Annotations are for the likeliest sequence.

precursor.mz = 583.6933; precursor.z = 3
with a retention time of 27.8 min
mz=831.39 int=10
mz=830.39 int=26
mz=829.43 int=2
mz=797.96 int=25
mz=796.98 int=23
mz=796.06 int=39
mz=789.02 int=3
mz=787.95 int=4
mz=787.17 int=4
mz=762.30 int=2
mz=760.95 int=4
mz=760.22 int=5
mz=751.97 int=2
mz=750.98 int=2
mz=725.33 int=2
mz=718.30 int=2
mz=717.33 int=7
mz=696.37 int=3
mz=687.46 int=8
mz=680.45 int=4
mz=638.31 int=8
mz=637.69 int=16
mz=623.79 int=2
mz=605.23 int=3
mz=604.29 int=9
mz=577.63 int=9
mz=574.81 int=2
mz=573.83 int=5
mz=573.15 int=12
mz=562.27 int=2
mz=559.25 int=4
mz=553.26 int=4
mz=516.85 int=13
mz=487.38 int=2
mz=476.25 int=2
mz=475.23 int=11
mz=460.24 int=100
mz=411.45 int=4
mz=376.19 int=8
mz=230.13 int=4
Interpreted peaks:
m/z 376.19: y1 +K(tmt)
m/z 475.23: y2 +V
m/z 604.29: y3 +E
m/z 717.33: y4 +L
m/z 830.39: y5 +L
m/z 680.45: y8++ +K(tmt)GD
m/z 460.24: b4++
m/z 516.85: b5++ +L
m/z 573.15: b6++ +L
m/z 637.69: b7++ +E
m/z 687.46: b8++ +V
m/z 577.63: p-H2O+++
m/z 476.25: y2 isotope
m/z 605.23: y3 isotope
m/z 718.30: y4 isotope
m/z 831.39: y5 isotope
Top hit: (tmt)-C(cam)K(tmt)GDLLEVK(tmt)
ID confidence: secure
Modifications: a TMT 6/10/11-plex tag on the N-terminus, carbamidomethylation on C1, a TMT 6/10/11-plex tag on K2 and a TMT 6/10/11-plex tag on K9
Chemical formula: C69[13C]12H140N15[15N]3O21S
Error: +6.0 ppm
Share of listed intensity explained: 61%
Bond coverage: 6 of 8
Source protein: N-alpha-acetyltransferase 25, NatB auxiliary subunit (NAA25, Q14CX7)
Location: 819-827
Order not shown by the fragments: K2-D4

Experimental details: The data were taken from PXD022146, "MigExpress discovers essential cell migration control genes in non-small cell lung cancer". The biological source of the sample is Homo sapiens. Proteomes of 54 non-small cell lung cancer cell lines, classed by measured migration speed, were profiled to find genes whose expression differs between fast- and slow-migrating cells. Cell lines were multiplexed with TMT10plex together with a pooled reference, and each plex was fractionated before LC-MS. Sample details: material: cultured cells (cell lysate); medium: RPMI with 10% FBS. For digestion, trypsin was used. Spectra from Orbitrap Fusion Lumos, fragmentation method CID. MS2 resolution: low (0.5 m/z tolerance).